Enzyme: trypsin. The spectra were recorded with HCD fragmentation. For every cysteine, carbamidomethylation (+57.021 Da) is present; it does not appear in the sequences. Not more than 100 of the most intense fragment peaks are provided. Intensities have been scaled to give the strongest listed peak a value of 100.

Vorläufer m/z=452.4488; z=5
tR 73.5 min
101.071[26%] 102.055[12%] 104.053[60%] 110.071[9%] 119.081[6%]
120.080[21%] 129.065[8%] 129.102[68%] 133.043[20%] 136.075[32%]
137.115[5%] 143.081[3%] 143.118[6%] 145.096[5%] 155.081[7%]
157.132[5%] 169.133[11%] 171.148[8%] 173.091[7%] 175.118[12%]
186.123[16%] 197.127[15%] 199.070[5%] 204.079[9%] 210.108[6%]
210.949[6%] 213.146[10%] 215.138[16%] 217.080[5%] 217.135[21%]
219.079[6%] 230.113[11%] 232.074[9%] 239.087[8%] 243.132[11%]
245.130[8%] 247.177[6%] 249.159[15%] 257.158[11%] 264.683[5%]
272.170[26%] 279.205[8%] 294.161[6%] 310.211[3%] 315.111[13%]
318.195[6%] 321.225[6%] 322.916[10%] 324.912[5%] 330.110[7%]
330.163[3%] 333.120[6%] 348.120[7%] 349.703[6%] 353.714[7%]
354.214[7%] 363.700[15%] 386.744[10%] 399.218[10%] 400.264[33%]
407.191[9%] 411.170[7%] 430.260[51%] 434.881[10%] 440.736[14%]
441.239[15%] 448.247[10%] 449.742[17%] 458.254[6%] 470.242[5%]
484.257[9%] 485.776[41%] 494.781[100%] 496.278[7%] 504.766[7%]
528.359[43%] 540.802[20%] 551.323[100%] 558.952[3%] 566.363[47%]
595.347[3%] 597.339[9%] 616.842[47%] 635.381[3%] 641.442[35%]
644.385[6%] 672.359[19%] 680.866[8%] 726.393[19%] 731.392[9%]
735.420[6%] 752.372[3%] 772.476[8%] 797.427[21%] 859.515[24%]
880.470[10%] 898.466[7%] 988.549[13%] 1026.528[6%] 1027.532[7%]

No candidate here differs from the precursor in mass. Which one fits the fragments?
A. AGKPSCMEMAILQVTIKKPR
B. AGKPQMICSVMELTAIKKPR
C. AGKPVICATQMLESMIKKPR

Answer: C
b and y ions with a match: 11 for A, 12 for B and 27 for C.

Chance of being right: 0.99
Peak annotations: 551.323 is y9(2+); 494.781 is y8(2+); 104.053 is immonium M; 430.260 is y7(2+); 566.363 is b6; 616.842 is y10(2+); 528.359 is y4; 485.776 is y8-H2O(2+); 641.442 is y5; 400.264 is y3; 101.071 is a2; 272.170 is y2; 859.515 is y7; 217.135 is internal-ML-CO; 120.080 is b3-H2O(2+); 797.427 is b8; 133.043 is immonium C(cam); 672.359 is y11-NH3(2+); 726.393 is b7; 449.742 is b9(2+); 186.123 is internal-GK; 215.138 is internal-LE-CO; 197.127 is internal-PV; 441.239 is b9-H2O(2+) M+1; 363.700 is b7(2+); 440.736 is b9-H2O(2+); 315.111 is internal-CAT-H2O; 988.549 is y8; 175.118 is y1; 102.055 is immonium E; 169.133 is internal-PV-CO; 230.113 is internal-TQ; 243.132 is internal-LE; 257.158 is b3; 386.744 is y6(2+); 399.218 is b8(2+); 880.470 is b9-H2O; 204.079 is internal-CA-CO; 232.074 is internal-CA; 731.392 is y12(2+); 129.065 is b2; 772.476 is y6; 680.866 is y11(2+); 245.130 is internal-ML; 173.091 is internal-AT; 354.214 is b4; 155.081 is internal-AT-H2O; 348.120 is internal-ESM; 330.110 is internal-ESM-H2O; 504.766 is b10-H2O(2+); 1027.532 is b10 M+1; 219.079 is internal-SM; 1026.528 is b10; 333.120 is internal-CAT; 321.225 is y5(2+); 199.070 is internal-ES-H2O; 145.096 is internal-AT-CO; 217.080 is internal-ES; 264.683 is y4(2+); 470.242 is internal-PVIC; 310.211 is internal-PVI; 330.163 is internal-LES